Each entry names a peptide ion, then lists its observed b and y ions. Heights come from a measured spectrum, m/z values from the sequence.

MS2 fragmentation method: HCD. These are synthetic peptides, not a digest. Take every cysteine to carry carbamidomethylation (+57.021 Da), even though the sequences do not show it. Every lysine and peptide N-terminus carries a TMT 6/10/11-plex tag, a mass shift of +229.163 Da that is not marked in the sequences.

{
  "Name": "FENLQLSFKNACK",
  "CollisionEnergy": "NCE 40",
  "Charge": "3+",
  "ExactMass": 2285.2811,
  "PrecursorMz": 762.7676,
  "m_z": [620.324, 376.276, 861.467, 721.386, 506.281, 733.408, 377.239, 536.306, 974.551, 1312.745, 607.344, 1061.583, 1225.713, 539.826, 656.876, 713.418, 777.447, 956.014, 613.360, 891.011, 1078.644, 783.458, 840.480, 1425.829, 833.989, 955.532, 1208.651],
  "I": [100, 94, 87, 60, 56, 54, 50, 41, 38, 35, 34, 26, 26, 20, 20, 20, 19, 19, 17, 17, 17, 16, 15, 13, 12, 9, 9],
  "label": ["b3", "y1", "b5", "y4", "b2", "b4", "b1", "y2", "b6", "y7", "y3", "b7", "y6", "y5²⁺", "y7²⁺", "y8²⁺", "y9²⁺", "b12²⁺", "y6²⁺", "y11²⁺", "y5", "b9²⁺", "b10²⁺", "y8", "y10²⁺", "y12²⁺", "b8"]
}

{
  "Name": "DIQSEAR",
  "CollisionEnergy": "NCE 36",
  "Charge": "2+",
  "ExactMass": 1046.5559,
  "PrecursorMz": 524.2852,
  "m_z": [246.156, 802.414, 175.119, 703.373, 345.197, 586.340, 673.372, 458.281, 873.452, 590.289, 462.231],
  "I": [100, 75, 55, 50, 32, 31, 26, 19, 18, 4, 3],
  "label": ["y2", "b5", "y1", "y6", "b1", "b3", "b4", "b2", "b6", "y5", "y4"]
}

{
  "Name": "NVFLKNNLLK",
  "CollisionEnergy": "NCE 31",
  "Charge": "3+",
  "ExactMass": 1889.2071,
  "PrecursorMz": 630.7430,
  "m_z": [701.435, 724.474, 644.893, 489.360, 757.977, 376.276, 530.850, 774.008, 830.530, 587.871, 344.213, 594.397, 443.282, 650.939, 602.444, 590.350, 716.487, 703.434],
  "I": [100, 96, 80, 76, 68, 65, 65, 62, 52, 48, 44, 44, 40, 35, 31, 30, 30, 20],
  "label": ["b8²⁺", "y8²⁺", "b7²⁺", "y2", "b9²⁺", "y1", "b5²⁺", "y9²⁺", "y5", "b6²⁺", "b1", "y6²⁺", "b2", "y7²⁺", "y3", "b3", "y4", "b4"]
}

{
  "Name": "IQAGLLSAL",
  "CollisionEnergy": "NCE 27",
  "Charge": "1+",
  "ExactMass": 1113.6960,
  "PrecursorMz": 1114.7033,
  "m_z": [825.540, 712.456, 912.572, 983.609, 471.313, 542.350, 599.371, 343.254, 772.456],
  "I": [100, 74, 65, 58, 36, 34, 22, 20, 12],
  "label": ["b6", "b5", "b7", "b8", "b2", "b3", "b4", "b1", "y8"]
}

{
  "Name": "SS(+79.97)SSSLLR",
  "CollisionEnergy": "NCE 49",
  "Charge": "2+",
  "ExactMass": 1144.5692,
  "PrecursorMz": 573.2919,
  "m_z": [175.119, 317.202, 288.203, 662.383, 575.351, 401.287, 488.319, 484.201],
  "I": [100, 18, 9, 6, 5, 4, 4, 1],
  "label": ["y1", "b1", "y2", "y6", "y5", "y3", "y4", "b2"]
}

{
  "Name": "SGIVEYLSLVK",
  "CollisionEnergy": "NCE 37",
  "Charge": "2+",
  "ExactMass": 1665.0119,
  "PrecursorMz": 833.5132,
  "m_z": [376.276, 715.419, 487.308, 475.344, 878.482, 586.376, 675.460, 317.202, 991.566, 374.224, 1078.598, 951.608, 788.544, 1080.650, 588.428, 1179.719, 1290.751, 1191.682, 1349.824, 1292.803],
  "I": [100, 67, 61, 49, 49, 44, 44, 41, 34, 33, 29, 27, 24, 24, 19, 18, 18, 17, 9, 3],
  "label": ["y1", "b5", "b3", "y2", "b6", "b4", "y4", "b1", "b7", "b2", "b8", "y6", "y5", "y7", "y3", "y8", "b10", "b9", "y10", "y9"]
}

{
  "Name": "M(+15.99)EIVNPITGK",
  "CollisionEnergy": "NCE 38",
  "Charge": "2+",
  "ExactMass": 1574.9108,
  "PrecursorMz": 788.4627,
  "m_z": [744.482, 534.345, 433.297, 858.525, 376.276, 506.248, 957.593, 619.332, 377.206, 832.444, 647.429, 718.401, 1070.677, 1199.720, 372.744, 1042.580],
  "I": [100, 69, 62, 36, 30, 27, 19, 16, 13, 13, 10, 10, 5, 5, 2, 1],
  "label": ["y5", "y3", "y2", "y6", "y1", "b2", "y7", "b3", "b1", "b5", "y4", "b4", "y8", "y9", "y5²⁺", "b7"]
}

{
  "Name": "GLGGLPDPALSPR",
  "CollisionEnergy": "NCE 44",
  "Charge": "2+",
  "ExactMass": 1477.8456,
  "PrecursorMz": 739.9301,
  "m_z": [640.378, 514.319, 627.403, 287.192, 839.482, 457.297, 272.172, 175.119, 400.276, 359.204, 472.288, 543.325, 1007.572, 852.457],
  "I": [100, 57, 34, 33, 33, 22, 21, 16, 15, 7, 4, 2, 2, 1],
  "label": ["y6", "b4", "b5", "b1", "b7", "b3", "y2", "y1", "b2", "y3", "y4", "y5", "b9", "y8"]
}

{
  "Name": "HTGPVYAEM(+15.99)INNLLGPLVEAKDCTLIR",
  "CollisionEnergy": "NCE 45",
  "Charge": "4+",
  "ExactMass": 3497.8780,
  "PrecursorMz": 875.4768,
  "m_z": [361.213, 721.419, 525.298, 442.745, 662.365, 367.229, 175.119, 478.264, 884.483, 542.785, 1084.562, 850.982, 955.520, 468.277, 822.471, 311.679, 1205.687, 1334.730, 907.524, 263.153, 603.347, 616.303, 777.392, 717.403, 622.351, 1433.798, 401.287, 1546.882, 1700.957, 502.335, 1134.650, 667.869, 1231.598, 288.203, 1487.801, 1643.935, 567.829, 773.945, 964.066, 1033.551, 1272.690, 234.642],
  "I": [100, 94, 79, 66, 66, 56, 54, 54, 49, 41, 32, 31, 31, 30, 21, 20, 19, 19, 17, 15, 14, 14, 13, 12, 10, 9, 8, 8, 8, 7, 7, 6, 6, 5, 5, 5, 4, 4, 3, 3, 3, 2],
  "label": ["b5²⁺", "b5", "b3", "b6²⁺", "y5", "b1", "y1", "b7²⁺", "b6", "b8²⁺", "b8", "y13²⁺", "b7", "b2", "y12²⁺", "b4²⁺", "y8", "y9", "y14²⁺", "b3²⁺", "y8²⁺", "b9²⁺", "y6", "y10²⁺", "b4", "y10", "y3", "y11", "y13", "y4", "y7", "y9²⁺", "b9", "y2", "y24²⁺", "y12", "y7²⁺", "y11²⁺", "y15²⁺", "b17²⁺", "y20²⁺", "b2²⁺"]
}

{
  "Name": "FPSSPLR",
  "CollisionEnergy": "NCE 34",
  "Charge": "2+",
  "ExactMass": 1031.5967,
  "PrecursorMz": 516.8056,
  "m_z": [175.119, 377.239, 656.373, 648.355, 858.492, 385.256, 561.323],
  "I": [100, 100, 100, 58, 17, 8, 8],
  "label": ["y1", "b1", "y6", "b4", "b6", "y3", "b3"]
}

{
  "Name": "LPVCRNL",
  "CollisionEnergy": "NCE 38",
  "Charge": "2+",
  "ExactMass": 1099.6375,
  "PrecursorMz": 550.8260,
  "m_z": [758.398, 343.254, 539.375, 428.257, 485.279, 699.406, 562.277, 440.307, 379.703, 246.145, 402.246, 132.102, 661.345],
  "I": [100, 96, 42, 29, 11, 11, 7, 6, 5, 4, 4, 3, 3],
  "label": ["y6", "b1", "b3", "b5²⁺", "b6²⁺", "b4", "y4", "b2", "y6²⁺", "y2", "y3", "y1", "y5"]
}

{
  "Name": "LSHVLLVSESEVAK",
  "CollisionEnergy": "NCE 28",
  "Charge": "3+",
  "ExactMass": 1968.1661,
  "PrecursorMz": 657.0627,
  "m_z": [446.795, 447.313, 390.252, 546.381, 496.329, 762.456, 333.710, 376.276, 978.531, 675.424, 712.403, 539.845, 647.882, 604.366, 567.345, 666.414, 779.498, 891.498, 284.176, 892.582, 761.938, 991.650, 1077.599, 797.456, 1190.683, 273.694, 652.387],
  "I": [100, 91, 78, 40, 37, 34, 33, 30, 20, 19, 17, 15, 15, 13, 11, 11, 10, 9, 8, 8, 7, 6, 6, 2, 2, 1, 1],
  "label": ["b6²⁺", "y2", "b5²⁺", "y3", "b7²⁺", "y5", "b4²⁺", "y1", "y7", "y4", "b11²⁺", "b8²⁺", "b10²⁺", "b9²⁺", "b3", "b4", "b5", "y6", "b3²⁺", "b6", "b12²⁺", "b7", "y8", "b13²⁺", "y9", "y3²⁺", "y10²⁺"]
}